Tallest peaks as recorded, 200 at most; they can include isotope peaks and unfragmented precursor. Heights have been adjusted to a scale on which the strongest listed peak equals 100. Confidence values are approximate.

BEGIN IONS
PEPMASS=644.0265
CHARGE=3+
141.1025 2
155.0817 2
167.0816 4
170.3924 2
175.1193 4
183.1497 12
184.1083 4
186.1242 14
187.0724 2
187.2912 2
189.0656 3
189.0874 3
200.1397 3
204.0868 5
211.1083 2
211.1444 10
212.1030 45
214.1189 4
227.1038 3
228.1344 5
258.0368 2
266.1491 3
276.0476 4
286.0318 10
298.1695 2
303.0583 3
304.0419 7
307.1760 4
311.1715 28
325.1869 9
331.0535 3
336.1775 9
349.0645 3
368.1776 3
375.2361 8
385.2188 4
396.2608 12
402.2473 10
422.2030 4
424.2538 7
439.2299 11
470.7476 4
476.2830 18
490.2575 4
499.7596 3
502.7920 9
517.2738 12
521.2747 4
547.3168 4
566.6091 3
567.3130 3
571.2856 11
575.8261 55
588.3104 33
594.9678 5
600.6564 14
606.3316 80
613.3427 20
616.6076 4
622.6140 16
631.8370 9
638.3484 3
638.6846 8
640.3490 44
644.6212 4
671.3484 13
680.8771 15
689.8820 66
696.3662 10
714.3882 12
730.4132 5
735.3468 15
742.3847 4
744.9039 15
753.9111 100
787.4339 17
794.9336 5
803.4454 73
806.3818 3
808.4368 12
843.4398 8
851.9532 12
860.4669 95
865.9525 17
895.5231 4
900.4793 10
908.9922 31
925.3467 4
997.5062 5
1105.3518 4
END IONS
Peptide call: LPNVQVEGPTPNRPRKQ 0.99
Formula: C83H140N28O25
Calculated monoisotopic mass: 1929.0544 Da
Explained intensity: 66%
From protein: Cytokine receptor common subunit beta (Csf2rb, P26955)
Location: 569-585
Order not fixed by the main ion series: P9-T10, P11-Q17
Peaks accounted for:
- 155.08: int. GP
- 183.15: a2+
- 184.11: int. PN-CO
- 186.12: int. NV-CO
- 187.07: int. EG
- 200.14: int. VQ-CO
- 211.14: b2+
- 212.10: int. PN
- 214.12: int. NV
- 228.13: int. VQ
- 307.18: b3-H2O+
- 311.17: int. PNV
- 325.19: b3+
- 396.26: a4+
- 424.25: b4+
- 439.23: int. PNVQ
- 547.32: y9++
- 567.31: y10-NH3++
- 575.83: y10++
- 606.33: y16+++
- 631.84: y11-NH3++
- 638.35: prec-NH3+++
- 640.35: y11++
- 680.88: y12-H2O++
- 689.88: y12++
- 744.90: y13-H2O++
- 753.91: y13++
- 794.93: y14-NH3++
- 803.45: y14++
- 851.95: y15-NH3++
- 860.47: y15++
- 895.52: y7+
- 900.48: y16-NH3++
- 908.99: y16++

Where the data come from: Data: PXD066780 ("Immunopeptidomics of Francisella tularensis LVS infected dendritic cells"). Prep note: protease digestion skipped. Spectrometer: Q Exactive.